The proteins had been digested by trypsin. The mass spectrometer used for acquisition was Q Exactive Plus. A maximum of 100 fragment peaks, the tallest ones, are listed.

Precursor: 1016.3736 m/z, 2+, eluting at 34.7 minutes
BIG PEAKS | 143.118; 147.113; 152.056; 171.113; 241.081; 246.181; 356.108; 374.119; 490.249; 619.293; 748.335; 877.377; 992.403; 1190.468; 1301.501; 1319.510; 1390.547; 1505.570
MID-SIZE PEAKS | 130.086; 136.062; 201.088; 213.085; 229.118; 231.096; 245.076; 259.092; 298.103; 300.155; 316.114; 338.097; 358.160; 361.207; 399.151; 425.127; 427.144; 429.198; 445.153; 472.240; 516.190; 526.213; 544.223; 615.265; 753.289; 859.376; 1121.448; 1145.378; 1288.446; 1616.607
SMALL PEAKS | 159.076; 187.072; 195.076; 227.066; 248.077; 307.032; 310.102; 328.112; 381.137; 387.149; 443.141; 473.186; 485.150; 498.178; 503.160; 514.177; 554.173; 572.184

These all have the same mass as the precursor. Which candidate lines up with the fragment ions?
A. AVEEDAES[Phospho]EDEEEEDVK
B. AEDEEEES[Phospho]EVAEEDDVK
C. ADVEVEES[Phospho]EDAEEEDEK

(A)
The counts of b and y ions that match are 15 for A, 6 for B and 2 for C.

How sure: 0.99
Identified fragments: 143.118 [a2] | 171.113 [b2] | 1319.510 [y11-H3PO4] | 356.108 [int(EED-H2O)] | 1190.468 [y10-H3PO4] | 246.181 [y2] | 1390.547 [y12-H3PO4] | 992.403 [y8] | 619.293 [y5] | 1505.570 [y13-H3PO4] | 241.081 [int(EE-H2O)] | 877.377 [y7] | 748.335 [y6] | 147.113 [y1] | 490.249 [y4] | 374.119 [int(EED)] | 361.207 [y3] | 259.092 [int(EE)] | 300.155 [b3] | 1121.448 [y9] | 1288.446 [y10] | 130.086 [y1-NH3] | 201.088 [int(AE)] | 229.118 [int(VE)] | 544.223 [b5] | 245.076 [int(ED)] | 526.213 [b5-H2O] | 445.153 [int(EEDA)] | 753.289 [y13-H3PO4++] | 615.265 [b6] | 231.096 [int(EE-CO)] | 316.114 [int(EDA)] | 298.103 [int(EDA-H2O)] | 429.198 [b4] | 358.160 [int(VEE)] | 472.240 [y4-H2O] | 473.186 [int(VEED)] | 503.160 [int(EDEE)] | 187.072 [int(DA)] | 227.066 [int(ED-H2O)] | 159.076 [int(DA-CO)]